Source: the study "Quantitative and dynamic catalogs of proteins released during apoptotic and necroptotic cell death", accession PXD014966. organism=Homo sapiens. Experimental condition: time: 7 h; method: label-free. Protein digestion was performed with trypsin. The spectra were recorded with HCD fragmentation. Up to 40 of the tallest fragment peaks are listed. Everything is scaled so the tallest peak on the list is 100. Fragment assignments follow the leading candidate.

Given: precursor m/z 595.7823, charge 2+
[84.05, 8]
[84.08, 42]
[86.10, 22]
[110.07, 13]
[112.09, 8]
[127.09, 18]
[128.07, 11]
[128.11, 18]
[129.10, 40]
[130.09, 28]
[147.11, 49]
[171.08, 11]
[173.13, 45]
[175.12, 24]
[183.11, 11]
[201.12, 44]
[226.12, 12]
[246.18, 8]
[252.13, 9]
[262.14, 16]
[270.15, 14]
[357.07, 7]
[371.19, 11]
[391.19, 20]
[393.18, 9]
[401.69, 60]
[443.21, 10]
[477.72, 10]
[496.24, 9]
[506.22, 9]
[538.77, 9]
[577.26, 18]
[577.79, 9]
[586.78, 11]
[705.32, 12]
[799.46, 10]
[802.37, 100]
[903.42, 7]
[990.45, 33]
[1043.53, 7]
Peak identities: 175.12 [y1+], 391.19 [y3+], 506.22 [y4+], 577.26 [y5+], 705.32 [y6+], 802.37 [y7+], 401.69 [y7++], 903.42 [y8+], 990.45 [y9+], 201.12 [b2+], 393.18 [y7-NH3++], 443.21 [y8-H2O++], 183.11 [b2-H2O+], 270.15 [b3-H2O+], 371.19 [b4-H2O+], 173.13 [a2+], 586.78 [p-H2O++], 226.12 [PQ internal], 84.05 [imm. E-H2O], 112.09 [imm. R-NH3]
Top hit: VTSTPQADSER [highly likely]
Chemical formula: C47H79N15O21 | Matched intensity: 57% | Bonds covered: 8 of 10 | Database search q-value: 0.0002 | Protein: NHS-like protein 2 (NHSL2, Q5HYW2) | Location: 1059-1069